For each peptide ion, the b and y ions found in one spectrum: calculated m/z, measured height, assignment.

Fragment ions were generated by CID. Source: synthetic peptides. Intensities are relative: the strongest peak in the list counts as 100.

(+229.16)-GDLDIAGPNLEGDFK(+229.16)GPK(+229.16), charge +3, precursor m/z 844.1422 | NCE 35
287.1917 2 b1
376.2757 9 y1
402.2186 29 b2
444.3076 6 y4^2+
473.3285 14 y2
515.3027 6 b3
517.8418 87 y5^2+
530.3500 30 y3
575.3552 6 y6^2+
603.8660 45 y7^2+
630.3297 100 b4
668.3873 7 y8^2+
724.9293 12 y9^2+
743.4137 30 b5
781.9507 2 y10^2+
814.4508 41 b6
830.4772 17 y11^2+
858.9879 43 y12^2+
871.4723 22 b7
887.6078 11 y4
894.5065 41 y13^2+
951.0485 92 y14^2+
968.5250 1 b8
1001.0383 44 b15^2+
1008.5620 12 y15^2+
1029.5491 17 b16^2+
1034.6763 17 y5
1065.1040 33 y16^2+
1078.0754 2 b17^2+
1082.5680 8 b9
1122.6174 3 y17^2+
1149.7032 3 y6
1195.6520 4 b10
1206.7247 18 y7
1324.6946 13 b11
1335.7672 7 y8
1381.7161 2 b12
1448.8513 2 y9
1496.7430 26 b13
1562.8943 2 y10
1643.8114 1 b14
1659.9470 2 y11
1716.9685 2 y12

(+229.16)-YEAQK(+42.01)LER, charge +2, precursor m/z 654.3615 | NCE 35
304.1616 4 y2
393.2336 28 b1
417.2456 9 y3
446.2423 58 b5^2+
502.7843 2 b6^2+
522.2761 75 b2
567.3057 2 b7^2+
587.3511 21 y4
593.3132 24 b3
715.4097 16 y5
721.3718 52 b4
786.4468 100 y6
891.4774 92 b5
915.4894 88 y7
1004.5614 53 b6
1133.6040 98 b7

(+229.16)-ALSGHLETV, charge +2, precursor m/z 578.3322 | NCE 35
219.1339 2 y2
348.1765 25 y3
404.7476 22 b6^2+
414.2914 1 b2
461.2606 2 y4
469.2689 100 b7^2+
501.3234 2 b3
519.7927 66 b8^2+
558.3448 5 b4
695.4038 14 b5
808.4879 11 b6
937.5305 2 b7

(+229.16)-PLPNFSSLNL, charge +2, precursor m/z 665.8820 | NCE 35
246.1448 27 y2
359.2289 7 y3
440.3070 94 b2
446.2609 7 y4
533.2930 19 y5
537.3598 3 b3
651.4027 16 b4
680.3614 4 y6
798.4711 52 b5
885.5032 36 b6
891.4570 40 y8
972.5352 39 b7
1085.6193 100 b8
1199.6622 3 b9

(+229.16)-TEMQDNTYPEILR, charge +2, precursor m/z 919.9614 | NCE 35
288.2030 1 y2
331.2179 5 b1
401.2871 12 y3
460.2605 20 b2
530.3297 2 y4
591.3010 9 b3
627.3824 28 y5
719.3596 13 b4
790.4457 15 y6
834.3865 100 b5
891.4935 9 y7
948.4294 9 b6
1005.5364 97 y8
1049.4771 17 b7
1120.5634 14 y9
1212.5404 31 b8
1248.6219 9 y10
1379.6624 16 y11
1438.6357 12 b10
1508.7050 8 y12
1551.7198 5 b11
1664.8040 8 b12

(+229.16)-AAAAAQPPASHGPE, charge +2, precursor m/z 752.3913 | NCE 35
245.1132 2 y2
301.2073 3 b1
302.1347 3 y3
372.2444 4 b2
439.1936 8 y4
443.2816 7 b3
514.3187 11 b4
526.2256 7 y5
585.3558 19 b5
597.2627 3 y6
601.8276 16 b11^2+
602.2913 16 y13^2+
630.3383 52 b12^2+
678.8647 16 b13^2+
694.3155 8 y7
713.4144 100 b6
791.3682 57 y8
810.4671 2 b7
919.4268 1 y9
978.5570 10 b9
990.4639 5 y10
1061.5011 3 y11
1065.5890 15 b10
1132.5382 4 y12
1202.6479 5 b11
1203.5753 5 y13
1259.6694 2 b12

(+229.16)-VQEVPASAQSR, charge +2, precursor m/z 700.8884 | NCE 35
262.1510 2 y2
329.2386 26 b1
358.6879 2 y7^2+
390.2096 1 y3
457.2972 28 b2
461.2467 5 y4
472.7434 2 y9^2+
536.7727 2 y10^2+
548.2787 5 y5
586.3398 85 b3
619.3158 5 y6
685.4082 100 b4
716.3686 84 y7
782.4610 5 b5
815.4370 56 y8
853.4981 10 b6
940.5301 8 b7
944.4796 26 y9
1011.5672 11 b8
1072.5382 65 y10
1139.6259 7 b9
1226.6578 11 b10